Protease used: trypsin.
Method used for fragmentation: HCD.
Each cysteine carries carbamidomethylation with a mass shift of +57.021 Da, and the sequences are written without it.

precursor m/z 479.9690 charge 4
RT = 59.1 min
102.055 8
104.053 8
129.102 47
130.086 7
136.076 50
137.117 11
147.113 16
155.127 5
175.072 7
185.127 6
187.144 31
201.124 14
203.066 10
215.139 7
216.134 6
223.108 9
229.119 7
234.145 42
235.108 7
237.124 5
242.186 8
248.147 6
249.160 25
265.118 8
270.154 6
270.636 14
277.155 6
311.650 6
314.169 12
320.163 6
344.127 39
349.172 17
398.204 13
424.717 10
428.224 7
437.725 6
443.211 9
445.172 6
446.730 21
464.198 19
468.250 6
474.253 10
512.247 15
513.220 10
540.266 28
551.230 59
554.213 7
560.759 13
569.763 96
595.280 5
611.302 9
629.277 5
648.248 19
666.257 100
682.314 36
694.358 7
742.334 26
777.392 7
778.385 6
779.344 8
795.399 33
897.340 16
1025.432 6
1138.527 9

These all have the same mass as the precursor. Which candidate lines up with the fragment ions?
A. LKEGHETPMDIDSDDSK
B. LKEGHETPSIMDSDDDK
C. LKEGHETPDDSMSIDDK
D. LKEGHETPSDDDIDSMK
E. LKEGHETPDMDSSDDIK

Selected: A, LKEGHETPMDIDSDDSK. Matches (b and y ions) = 15 for A, 6 for B, 6 for C, 6 for D and 9 for E.

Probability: 0.99
Peak labels: 102.06 = immonium E, 104.05 = immonium M, 129.10 = y1-H2O, 130.09 = y1-NH3, 147.11 = y1, 175.07 = internal-DS-CO, 201.12 = internal-DI-CO, 203.07 = internal-DS, 216.13 = y2-H2O, 229.12 = internal-DI, 234.15 = y2, 242.19 = b2, 344.13 = internal-PMD, 349.17 = y3, 398.20 = b7²⁺, 437.73 = b8-H2O²⁺, 445.17 = internal-TPMD, 446.73 = b8²⁺, 464.20 = y4, 512.25 = b9²⁺, 551.23 = y5, 560.76 = b10-H2O²⁺, 569.76 = b10²⁺, 648.25 = y6-H2O, 666.26 = y6, 694.36 = b6, 777.39 = b7-H2O, 779.34 = y7, 795.40 = b7, 1138.53 = b10